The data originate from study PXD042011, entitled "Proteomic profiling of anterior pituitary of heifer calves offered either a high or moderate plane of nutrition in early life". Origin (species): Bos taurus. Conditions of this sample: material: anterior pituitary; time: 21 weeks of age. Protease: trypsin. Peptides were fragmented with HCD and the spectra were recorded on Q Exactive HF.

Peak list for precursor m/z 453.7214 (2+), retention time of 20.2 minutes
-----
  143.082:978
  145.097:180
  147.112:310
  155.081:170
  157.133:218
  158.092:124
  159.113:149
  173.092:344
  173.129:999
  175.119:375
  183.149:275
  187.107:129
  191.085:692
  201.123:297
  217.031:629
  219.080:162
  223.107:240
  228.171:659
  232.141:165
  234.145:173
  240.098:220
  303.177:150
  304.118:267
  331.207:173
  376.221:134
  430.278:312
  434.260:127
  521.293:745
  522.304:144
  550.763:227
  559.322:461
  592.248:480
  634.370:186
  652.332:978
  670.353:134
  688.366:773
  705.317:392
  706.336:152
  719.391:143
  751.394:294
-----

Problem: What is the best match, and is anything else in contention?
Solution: {"SMEEVVGR": "99%"}

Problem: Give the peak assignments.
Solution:
158.092	y1-NH3+
175.119	y1+
191.085	a2+
219.080	b2+
232.141	y2+
331.207	y3+
430.278	y4+
559.322	y5+
670.353	y6-H2O+
688.366	y6+

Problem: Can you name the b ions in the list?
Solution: b2.